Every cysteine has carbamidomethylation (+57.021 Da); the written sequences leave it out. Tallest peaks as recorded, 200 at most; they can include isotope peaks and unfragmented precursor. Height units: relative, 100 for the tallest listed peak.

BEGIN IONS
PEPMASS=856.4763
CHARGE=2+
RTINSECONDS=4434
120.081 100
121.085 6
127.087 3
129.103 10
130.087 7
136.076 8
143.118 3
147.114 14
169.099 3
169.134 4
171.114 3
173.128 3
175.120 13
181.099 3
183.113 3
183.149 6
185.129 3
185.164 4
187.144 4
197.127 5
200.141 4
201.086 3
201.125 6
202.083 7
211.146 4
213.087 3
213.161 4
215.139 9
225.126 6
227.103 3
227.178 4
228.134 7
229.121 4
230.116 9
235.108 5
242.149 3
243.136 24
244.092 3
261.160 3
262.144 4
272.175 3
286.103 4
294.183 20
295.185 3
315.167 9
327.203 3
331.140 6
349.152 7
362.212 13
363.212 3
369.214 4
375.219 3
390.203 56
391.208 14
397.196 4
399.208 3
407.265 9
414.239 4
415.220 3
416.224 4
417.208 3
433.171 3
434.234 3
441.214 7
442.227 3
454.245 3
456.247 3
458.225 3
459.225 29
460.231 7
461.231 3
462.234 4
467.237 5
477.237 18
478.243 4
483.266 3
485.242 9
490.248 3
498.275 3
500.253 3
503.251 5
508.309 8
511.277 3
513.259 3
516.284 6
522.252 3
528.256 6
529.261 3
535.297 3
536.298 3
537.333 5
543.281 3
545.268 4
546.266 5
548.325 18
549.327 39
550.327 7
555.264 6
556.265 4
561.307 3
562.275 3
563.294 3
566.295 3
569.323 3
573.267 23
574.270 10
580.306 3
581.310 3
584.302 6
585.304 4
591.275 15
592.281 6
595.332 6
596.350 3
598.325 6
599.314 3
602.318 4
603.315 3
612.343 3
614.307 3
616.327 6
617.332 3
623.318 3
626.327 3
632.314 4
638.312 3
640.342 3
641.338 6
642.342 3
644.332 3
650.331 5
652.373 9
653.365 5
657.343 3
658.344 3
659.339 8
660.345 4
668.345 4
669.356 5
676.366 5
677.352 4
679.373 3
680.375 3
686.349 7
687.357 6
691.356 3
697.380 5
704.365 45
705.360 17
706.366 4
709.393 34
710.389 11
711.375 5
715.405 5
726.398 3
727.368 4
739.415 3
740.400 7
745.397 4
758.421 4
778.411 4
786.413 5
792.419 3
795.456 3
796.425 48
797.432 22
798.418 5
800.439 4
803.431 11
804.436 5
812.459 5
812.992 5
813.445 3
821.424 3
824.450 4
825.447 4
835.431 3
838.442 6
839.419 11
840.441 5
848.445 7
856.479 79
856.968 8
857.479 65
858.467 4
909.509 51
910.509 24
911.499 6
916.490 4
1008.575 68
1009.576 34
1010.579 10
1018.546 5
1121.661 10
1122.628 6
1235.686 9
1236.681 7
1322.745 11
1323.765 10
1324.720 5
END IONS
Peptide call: (fo)-TLFSNIVLSGGSTLFK
P(correct): 90%
Modified residues: formylation on the N-terminus
Elemental formula: C79H126N18O24
Monoisotopic mass: 1710.9192 Da
Precursor mass error: +11.0 ppm
Share of listed intensity explained: 53%
Source protein: Alpha-centractin (ACTR1A, P61163)
Taxon: Homo sapiens
Neutral mass: 1710.938 Da
Ions assigned: 120.081 is imm. F, 121.085 is imm. F isotope, 129.103 is y1-H2O, 130.087 is y1-NH3, 147.114 is y1, 173.128 is internal-LS-CO, 183.113 is internal-LS-H2O, 200.141 is internal-NI-CO, 201.125 is internal-LS, 202.083 is internal-SN, 213.161 is internal-IV, 215.139 is a2, 225.126 is b2-H2O, 228.134 is internal-NI, 235.108 is internal-FS, 243.136 is b2, 261.160 is internal-LF, 294.183 is y2, 295.185 is y2 isotope, 315.167 is internal-SNI, 327.203 is internal-NIV, 331.140 is internal-FSN-H2O, 349.152 is internal-FSN, 362.212 is a3, 363.212 is a3 isotope, 390.203 is b3, 391.208 is b3 isotope, 407.265 is y3, 414.239 is internal-SNIV, 459.225 is b4-H2O, 460.231 is b4-H2O isotope, 461.231 is b4-H2O 2nd isotope, 462.234 is internal-LFSN, 477.237 is b4, 478.243 is b4 isotope, 508.309 is y4, 573.267 is b5-H2O, 574.270 is b5-H2O isotope, 591.275 is b5, 592.281 is b5 isotope, 652.373 is y6, 653.365 is y13-NH3++, 676.366 is a6, 686.349 is b6-H2O, 687.357 is b6-H2O isotope, 704.365 is b6, 709.393 is y7, 726.398 is y14-H2O++, 778.411 is y8-H2O, 786.413 is b7-NH3, 796.425 is y8, 797.432 is y8 isotope, 803.431 is b7, 804.436 is b7 isotope, 909.509 is y9, 910.509 is y9 isotope, 1008.575 is y10, 1009.576 is y10 isotope, 1010.579 is y10 2nd isotope, 1121.661 is y11, 1322.745 is y13

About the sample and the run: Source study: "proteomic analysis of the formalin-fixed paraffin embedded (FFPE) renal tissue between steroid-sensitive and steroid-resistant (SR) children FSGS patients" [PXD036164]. The biological source of the sample is Homo sapiens. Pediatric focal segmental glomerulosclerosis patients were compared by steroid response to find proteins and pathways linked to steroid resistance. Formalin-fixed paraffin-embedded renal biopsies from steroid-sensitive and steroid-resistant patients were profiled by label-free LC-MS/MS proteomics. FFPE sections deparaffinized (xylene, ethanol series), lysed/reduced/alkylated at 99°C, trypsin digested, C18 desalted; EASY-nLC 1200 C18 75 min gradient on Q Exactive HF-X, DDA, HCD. Sample details: material: kidney biopsy, formalin-fixed paraffin-embedded; clinical group: focal segmental glomerulosclerosis (children). The peptides come from proteins digested with trypsin. Fragment ions were generated by HCD.